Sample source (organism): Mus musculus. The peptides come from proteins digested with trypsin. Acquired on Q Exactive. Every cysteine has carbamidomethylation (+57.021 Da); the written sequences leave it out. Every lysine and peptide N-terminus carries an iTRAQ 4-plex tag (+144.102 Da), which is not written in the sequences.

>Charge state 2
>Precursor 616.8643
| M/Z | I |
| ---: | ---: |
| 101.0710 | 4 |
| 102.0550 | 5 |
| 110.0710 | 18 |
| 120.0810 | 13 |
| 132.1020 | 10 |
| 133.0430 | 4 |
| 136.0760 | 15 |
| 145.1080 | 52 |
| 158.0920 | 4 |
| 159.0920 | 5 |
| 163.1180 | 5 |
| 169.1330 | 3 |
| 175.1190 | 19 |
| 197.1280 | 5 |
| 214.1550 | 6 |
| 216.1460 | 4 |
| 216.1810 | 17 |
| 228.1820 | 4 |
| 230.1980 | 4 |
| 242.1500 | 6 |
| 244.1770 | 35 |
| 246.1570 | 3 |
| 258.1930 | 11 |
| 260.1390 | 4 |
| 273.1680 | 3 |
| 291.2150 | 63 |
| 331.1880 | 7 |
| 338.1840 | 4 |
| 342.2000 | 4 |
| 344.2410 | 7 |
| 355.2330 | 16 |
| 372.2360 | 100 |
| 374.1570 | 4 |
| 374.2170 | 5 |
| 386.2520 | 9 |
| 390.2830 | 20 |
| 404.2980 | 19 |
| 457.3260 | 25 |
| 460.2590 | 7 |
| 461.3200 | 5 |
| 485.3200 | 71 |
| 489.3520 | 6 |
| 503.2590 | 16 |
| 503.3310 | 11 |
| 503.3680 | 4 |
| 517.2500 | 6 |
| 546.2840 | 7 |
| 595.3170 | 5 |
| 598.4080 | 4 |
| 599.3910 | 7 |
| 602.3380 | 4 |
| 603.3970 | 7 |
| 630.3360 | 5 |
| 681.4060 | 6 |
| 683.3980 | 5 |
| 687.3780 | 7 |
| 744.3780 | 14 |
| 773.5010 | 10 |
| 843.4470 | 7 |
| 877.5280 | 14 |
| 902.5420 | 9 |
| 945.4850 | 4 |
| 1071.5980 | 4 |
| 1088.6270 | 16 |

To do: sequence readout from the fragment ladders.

For the precursor at m/z 616.8643 in charge state 2+, the neutral mass is 1231.714 Da.

y series, C-terminal residue first, counted from water plus a proton (19.018):
y1 291.2150: +272.1972 = K(+144.10)
y2 390.2830: +99.0680 = V
y3 489.3520: +99.0690 = V
y4 603.3970: +114.0450 = N
y6 773.5010: +170.1040 = a mass that would fit A + V, or G + L/I
y7 902.5420: +129.0410 = E
Subtracting the last y ion from MH+: 330.18 = W with the terminal +144.10

For the b series, read from the N-terminus and start from a proton (1.007):
b1 331.1880: +330.1807 = W with the terminal +144.10
b? 517.2500: +186.0620 = a mass that would fit W, or A + D, or E + G
b? 630.3360: +113.0860 = L/I
b? 744.3780: +114.0420 = N
b? 843.4470: +99.0690 = V
Last b ion to MH+ minus water: 371.26 = a mass that would fit K(+144.10) + V

Between the cleavages of b 517.2500 and y 773.5010, by the precursor mass: 57.02 = G

The peptide WEGLNVVK is the match, with a theoretical mass of 1231.717 Da. These steps cannot tell L from I.

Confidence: 0.99
Fragment matches: 291.2150 = y1 | 390.2830 = y2 | 489.3520 = y3 | 603.3970 = y4 | 773.5010 = y6 | 902.5420 = y7 | 331.1880 = b1 | 517.2500 = b3 | 630.3360 = b4 | 744.3780 = b5 | 843.4470 = b6 | 602.3380 = a4 | 102.0550 = imm. E | 159.0920 = imm. W | 145.1080 = intact tag